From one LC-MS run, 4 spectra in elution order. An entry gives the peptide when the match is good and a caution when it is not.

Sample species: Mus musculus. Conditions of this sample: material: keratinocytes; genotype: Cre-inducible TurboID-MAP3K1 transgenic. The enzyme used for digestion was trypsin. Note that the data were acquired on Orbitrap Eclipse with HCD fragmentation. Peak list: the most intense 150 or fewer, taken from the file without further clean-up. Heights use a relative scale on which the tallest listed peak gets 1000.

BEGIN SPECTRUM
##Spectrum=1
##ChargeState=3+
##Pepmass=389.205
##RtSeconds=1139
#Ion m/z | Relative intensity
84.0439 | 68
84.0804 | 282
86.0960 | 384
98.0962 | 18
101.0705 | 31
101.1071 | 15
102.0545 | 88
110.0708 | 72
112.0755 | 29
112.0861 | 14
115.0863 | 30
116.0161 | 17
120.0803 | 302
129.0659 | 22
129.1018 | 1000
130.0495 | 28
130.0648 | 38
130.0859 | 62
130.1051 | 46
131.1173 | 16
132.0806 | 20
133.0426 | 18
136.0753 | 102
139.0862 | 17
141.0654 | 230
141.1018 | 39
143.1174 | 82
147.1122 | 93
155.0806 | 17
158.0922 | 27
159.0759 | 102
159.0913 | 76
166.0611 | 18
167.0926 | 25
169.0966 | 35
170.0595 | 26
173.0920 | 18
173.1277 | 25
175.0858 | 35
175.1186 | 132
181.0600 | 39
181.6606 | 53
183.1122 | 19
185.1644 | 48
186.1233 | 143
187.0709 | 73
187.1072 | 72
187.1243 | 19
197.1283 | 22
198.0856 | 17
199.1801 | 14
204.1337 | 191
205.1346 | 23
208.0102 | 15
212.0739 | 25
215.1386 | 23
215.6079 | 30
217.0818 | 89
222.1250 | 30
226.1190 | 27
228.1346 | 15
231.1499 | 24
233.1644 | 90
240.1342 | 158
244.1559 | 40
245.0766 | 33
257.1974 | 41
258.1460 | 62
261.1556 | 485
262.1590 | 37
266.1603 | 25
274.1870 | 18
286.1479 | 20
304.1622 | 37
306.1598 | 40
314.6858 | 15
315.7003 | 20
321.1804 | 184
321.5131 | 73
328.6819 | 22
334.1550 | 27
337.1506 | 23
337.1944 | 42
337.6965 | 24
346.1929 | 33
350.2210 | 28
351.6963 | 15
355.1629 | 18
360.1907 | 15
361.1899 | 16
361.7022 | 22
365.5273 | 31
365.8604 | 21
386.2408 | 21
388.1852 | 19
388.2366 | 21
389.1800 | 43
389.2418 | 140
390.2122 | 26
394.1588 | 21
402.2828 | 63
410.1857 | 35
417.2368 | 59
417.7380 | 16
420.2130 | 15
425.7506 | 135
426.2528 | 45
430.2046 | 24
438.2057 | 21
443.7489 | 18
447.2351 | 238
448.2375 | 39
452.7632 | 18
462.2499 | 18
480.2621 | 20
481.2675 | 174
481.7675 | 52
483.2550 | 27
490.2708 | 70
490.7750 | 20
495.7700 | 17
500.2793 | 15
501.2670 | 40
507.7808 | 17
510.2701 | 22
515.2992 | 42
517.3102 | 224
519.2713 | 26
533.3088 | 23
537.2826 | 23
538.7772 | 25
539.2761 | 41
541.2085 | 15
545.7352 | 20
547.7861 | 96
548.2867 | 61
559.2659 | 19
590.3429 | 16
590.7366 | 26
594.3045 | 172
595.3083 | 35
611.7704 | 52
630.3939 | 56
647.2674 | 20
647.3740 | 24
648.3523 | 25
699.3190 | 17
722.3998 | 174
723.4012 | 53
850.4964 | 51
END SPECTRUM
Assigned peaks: none made
Proposed sequence: unknown

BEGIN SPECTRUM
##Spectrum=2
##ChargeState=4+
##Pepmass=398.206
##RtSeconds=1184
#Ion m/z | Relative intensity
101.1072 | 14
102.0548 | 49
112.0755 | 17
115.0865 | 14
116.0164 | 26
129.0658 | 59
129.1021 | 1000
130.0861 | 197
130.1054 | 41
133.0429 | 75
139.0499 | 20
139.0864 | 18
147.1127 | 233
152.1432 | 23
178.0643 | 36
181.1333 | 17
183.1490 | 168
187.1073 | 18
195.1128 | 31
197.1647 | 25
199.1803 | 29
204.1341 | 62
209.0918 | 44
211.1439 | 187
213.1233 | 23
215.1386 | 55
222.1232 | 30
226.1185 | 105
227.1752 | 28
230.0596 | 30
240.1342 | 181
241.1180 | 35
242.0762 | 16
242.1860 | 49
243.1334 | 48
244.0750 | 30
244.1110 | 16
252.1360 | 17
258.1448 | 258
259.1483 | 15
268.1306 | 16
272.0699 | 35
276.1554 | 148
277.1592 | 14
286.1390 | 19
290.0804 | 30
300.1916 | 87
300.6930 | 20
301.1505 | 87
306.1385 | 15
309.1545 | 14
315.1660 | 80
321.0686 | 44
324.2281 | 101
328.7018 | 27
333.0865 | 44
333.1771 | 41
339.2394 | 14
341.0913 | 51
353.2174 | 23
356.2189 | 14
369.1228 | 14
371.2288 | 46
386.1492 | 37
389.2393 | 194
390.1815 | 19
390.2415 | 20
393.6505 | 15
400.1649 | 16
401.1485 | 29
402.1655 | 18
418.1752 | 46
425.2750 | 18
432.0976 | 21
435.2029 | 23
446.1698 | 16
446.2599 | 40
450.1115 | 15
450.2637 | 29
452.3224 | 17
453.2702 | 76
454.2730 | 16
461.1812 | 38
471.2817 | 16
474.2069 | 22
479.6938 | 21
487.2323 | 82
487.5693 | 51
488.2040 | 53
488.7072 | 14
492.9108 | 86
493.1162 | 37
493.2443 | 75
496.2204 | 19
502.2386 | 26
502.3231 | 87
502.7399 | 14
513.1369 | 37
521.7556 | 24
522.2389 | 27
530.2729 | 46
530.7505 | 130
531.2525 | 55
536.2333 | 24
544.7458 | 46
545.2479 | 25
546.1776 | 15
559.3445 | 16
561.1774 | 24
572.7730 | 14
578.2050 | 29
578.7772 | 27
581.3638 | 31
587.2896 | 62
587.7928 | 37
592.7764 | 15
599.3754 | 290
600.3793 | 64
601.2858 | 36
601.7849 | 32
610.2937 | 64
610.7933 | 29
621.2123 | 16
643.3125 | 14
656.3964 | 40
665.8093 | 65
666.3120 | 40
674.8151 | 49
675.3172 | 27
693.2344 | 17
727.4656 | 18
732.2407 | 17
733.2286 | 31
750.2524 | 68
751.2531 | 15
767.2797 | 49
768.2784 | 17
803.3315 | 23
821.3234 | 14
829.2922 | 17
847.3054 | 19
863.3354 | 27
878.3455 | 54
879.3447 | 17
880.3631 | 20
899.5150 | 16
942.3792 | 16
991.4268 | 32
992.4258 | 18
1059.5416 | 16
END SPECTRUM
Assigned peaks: 147.1127 y1, 276.1554 y2, 389.2393 y3, 502.3231 y4, 599.3754 y5, 300.1916 y5^2, 727.4656 y6, 899.5150 y7, 450.2637 y7^2, 1059.5416 y8, 530.2729 y8^2, 610.2937 y9^2, 674.8151 y10^2, 492.9108 y11^3, 242.1860 b2, 371.2288 b3, 863.3354 b6, 991.4268 b7, 496.2204 b7^2, 544.7458 b8^2, 601.2858 b9^2, 129.1021 y1-18, 130.0861 y1-17, 258.1448 y2-18, 581.3638 y5-18, 665.8093 y10-18^2, 353.2174 b3-18, 536.2333 b8-17^2, 592.7764 b9-17^2, 324.2281 internal PLL, 339.2394 internal KPL, 356.2189 internal LLE, 400.1649 internal KEC(+57.02)-18, 418.1752 internal KEC(+57.02), 432.0976 internal EC(+57.02)C(+57.02)-18, 450.1115 internal EC(+57.02)C(+57.02), 452.3224 internal KPLL, 453.2702 internal PLLE, 461.1812 internal C(+57.02)D(+57.02)K, 493.1162 internal C(+57.02)C(+57.02)D(+57.02), 578.2050 internal KEC(+57.02)C(+57.02), 621.2123 internal C(+57.02)C(+57.02)D(+57.02)K, 101.1072 immonium K, 102.0548 immonium E, 133.0429 immonium C(cam), 130.1054 y1-18+i, 259.1483 y2-18+i, 277.1592 y2+i, 300.6930 y5^2+i, 390.2415 y3+i, 454.2730 internal PLLE+i, 493.2443 y11^3+i, 545.2479 b8^2+i, 600.3793 y5+i, 601.7849 b9^2+i, 610.7933 y9^2+i, 666.3120 y10-18^2+i, 675.3172 y10^2+i, 992.4258 b7+i
Proposed sequence: LKEC(+57.02)C(+57.02)D(+57.02)KPLLEK, 85%
Backbone bonds with an ion: 11 of 11

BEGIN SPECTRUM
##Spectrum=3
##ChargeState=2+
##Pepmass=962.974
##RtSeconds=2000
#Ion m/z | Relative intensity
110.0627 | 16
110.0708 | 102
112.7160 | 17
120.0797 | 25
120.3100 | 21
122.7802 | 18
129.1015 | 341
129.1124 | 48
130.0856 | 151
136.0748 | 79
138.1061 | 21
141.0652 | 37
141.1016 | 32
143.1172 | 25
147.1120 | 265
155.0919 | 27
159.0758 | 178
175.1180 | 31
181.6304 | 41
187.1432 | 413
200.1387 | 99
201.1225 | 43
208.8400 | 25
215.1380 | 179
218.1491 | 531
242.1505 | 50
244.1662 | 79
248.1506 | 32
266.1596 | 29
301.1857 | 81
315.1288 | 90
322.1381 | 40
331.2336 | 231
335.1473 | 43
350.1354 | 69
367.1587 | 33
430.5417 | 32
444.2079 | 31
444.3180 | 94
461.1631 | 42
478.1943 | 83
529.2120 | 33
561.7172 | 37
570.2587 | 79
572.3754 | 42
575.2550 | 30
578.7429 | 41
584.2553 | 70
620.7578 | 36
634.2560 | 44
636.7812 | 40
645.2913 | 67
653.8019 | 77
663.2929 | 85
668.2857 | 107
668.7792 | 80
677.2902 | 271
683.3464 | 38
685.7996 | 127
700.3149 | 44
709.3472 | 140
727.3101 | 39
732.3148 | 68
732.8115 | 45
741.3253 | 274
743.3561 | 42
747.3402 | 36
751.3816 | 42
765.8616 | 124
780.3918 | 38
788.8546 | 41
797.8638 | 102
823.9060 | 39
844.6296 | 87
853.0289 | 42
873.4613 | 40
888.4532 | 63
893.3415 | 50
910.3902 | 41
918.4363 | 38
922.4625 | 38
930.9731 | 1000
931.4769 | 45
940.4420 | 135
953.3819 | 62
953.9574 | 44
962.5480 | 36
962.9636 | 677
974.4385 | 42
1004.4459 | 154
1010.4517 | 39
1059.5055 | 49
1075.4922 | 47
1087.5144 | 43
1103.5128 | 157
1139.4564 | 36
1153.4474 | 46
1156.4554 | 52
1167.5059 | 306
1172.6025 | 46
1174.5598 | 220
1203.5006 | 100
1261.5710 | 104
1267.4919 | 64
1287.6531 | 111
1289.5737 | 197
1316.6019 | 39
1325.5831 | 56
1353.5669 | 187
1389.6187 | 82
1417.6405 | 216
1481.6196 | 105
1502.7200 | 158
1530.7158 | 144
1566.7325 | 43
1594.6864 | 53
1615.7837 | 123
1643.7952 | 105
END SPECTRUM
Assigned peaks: 147.1120 y1, 218.1491 y2, 331.2336 y3, 444.3180 y4, 572.3754 y5, 215.1380 b2, 444.2079 b4, 747.3402 b6, 1004.4459 b8, 1167.5059 b9, 584.2553 b9^2, 1353.5669 b10, 677.2902 b10^2, 1481.6196 b11, 741.3253 b11^2, 1594.6864 b12, 797.8638 b12^2, 129.1015 y1-18, 130.0856 y1-17, 200.1387 y2-18, 201.1225 y2-17, 683.3464 b6-64, 940.4420 b8-64, 1103.5128 b9-64, 575.2550 b9-18^2, 1289.5737 b10-64, 668.2857 b10-18^2, 668.7792 b10-17^2, 732.3148 b11-18^2, 1530.7158 b12-64, 788.8546 b12-18^2, 1643.7952 b13-64, 187.1432 a2, 301.1857 a3, 1325.5831 a10, 930.9731 precursor-64^2, 953.9574 precursor-18^2, 478.1943 internal YE(+57.02)Q, 129.1124 immonium R, 136.0748 immonium Y, 732.8115 b11-18^2+i, 931.4769 precursor-64^2+i
Proposed sequence: TLNDM(+15.99)RQEYE(+57.02)QLIAK, 90%
Backbone bonds with an ion: 10 of 14

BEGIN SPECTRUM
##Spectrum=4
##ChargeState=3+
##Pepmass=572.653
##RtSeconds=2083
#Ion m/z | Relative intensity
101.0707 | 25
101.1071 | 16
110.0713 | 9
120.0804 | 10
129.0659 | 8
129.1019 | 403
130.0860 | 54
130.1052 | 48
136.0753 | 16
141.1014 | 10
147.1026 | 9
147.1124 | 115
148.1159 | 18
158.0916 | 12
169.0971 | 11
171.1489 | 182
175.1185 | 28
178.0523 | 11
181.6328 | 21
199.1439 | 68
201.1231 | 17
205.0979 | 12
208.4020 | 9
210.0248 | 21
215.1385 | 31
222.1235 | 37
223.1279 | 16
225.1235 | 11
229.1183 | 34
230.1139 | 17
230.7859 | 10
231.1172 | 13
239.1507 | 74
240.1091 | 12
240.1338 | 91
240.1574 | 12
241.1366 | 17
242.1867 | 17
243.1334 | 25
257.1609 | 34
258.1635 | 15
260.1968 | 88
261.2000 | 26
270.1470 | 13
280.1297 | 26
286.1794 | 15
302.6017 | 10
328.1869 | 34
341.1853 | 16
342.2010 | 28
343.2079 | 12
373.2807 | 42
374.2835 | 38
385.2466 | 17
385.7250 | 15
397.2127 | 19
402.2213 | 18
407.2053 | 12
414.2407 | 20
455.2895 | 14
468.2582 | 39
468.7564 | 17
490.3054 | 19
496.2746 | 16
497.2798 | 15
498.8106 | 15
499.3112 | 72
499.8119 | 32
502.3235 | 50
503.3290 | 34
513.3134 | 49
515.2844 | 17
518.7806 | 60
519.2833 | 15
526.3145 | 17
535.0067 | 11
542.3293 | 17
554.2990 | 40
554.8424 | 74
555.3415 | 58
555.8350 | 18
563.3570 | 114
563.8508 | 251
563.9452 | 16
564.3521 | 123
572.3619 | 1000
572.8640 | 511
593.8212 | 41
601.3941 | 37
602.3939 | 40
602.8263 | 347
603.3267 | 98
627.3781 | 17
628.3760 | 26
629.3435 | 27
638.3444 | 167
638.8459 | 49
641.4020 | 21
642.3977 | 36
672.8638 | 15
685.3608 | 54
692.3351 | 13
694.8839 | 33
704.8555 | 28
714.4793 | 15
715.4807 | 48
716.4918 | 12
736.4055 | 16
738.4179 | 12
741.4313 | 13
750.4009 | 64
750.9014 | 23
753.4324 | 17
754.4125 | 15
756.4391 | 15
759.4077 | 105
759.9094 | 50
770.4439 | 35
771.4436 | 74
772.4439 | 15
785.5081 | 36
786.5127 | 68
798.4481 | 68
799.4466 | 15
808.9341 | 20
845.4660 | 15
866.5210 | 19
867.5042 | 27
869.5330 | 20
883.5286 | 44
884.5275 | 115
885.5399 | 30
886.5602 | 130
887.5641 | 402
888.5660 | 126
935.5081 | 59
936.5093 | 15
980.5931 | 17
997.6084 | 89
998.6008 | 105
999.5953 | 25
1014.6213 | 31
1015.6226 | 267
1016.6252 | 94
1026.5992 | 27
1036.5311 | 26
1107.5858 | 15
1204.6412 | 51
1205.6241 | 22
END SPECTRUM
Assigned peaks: 175.1185 y1, 513.3134 y4, 257.1609 y4^2, 685.3608 y5, 798.4481 y6, 935.5081 y7, 468.2582 y7^2, 518.7806 y8^2, 1107.5858 y9, 554.2990 y9^2, 1204.6412 y10, 602.8263 y10^2, 638.3444 y11^2, 694.8839 y12^2, 759.4077 y13^2, 808.9341 y14^2, 199.1439 b2, 328.1869 b3, 158.0916 y1-17, 593.8212 y10-18^2, 629.3435 y11-18^2, 750.4009 y13-18^2, 171.1489 a2, 240.1338 internal APA, 270.1470 internal PAT, 342.2010 internal VEI, 407.2053 internal PATH, 692.3351 internal PATHLD(+57.02), 101.0707 immonium Q, 110.0713 immonium H, 241.1366 internal APA+i, 343.2079 internal VEI+i, 468.7564 y7^2+i, 519.2833 y8^2+i, 603.3267 y10^2+i, 638.8459 y11^2+i, 750.9014 y13-18^2+i, 759.9094 y13^2+i, 799.4466 y6+i, 936.5093 y7+i
Proposed sequence: VVEIAPATHLD(+57.02)PQLR, 90%
Backbone bonds with an ion: 12 of 14